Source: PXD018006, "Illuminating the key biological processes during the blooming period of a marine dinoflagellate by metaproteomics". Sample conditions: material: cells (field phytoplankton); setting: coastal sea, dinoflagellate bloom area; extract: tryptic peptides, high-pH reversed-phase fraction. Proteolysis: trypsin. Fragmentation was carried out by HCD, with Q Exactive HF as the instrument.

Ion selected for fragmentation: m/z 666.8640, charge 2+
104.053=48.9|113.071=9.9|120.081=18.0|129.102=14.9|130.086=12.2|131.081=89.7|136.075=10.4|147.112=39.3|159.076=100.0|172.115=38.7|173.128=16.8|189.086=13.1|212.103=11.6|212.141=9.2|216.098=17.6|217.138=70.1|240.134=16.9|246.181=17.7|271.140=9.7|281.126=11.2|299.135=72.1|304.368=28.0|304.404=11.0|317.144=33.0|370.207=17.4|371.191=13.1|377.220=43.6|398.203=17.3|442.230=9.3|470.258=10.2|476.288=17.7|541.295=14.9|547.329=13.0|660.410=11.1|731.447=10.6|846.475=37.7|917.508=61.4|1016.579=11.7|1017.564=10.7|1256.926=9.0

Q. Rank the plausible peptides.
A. SAGTVADALAVMVK, probability 0.99

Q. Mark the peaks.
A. [(159.076, "b2"), (131.081, "a2"), (299.135, "b4-H2O"), (917.508, "y9"), (104.053, "Imm-M"), (377.220, "y3"), (147.112, "y1"), (846.475, "y8"), (317.144, "b4"), (476.288, "y4"), (246.181, "y2"), (216.098, "b3"), (398.203, "b5-H2O"), (129.102, "y1-H2O"), (371.191, "ADAL internal"), (547.329, "y5"), (130.086, "y1-NH3"), (1016.579, "y10"), (660.410, "y6"), (731.447, "y7")]

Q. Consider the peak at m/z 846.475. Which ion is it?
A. The signal at m/z 846.475 is annotated y8: the last 8 residues (DALAVMVK), charge 1+.

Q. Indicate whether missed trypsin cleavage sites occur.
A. It has none.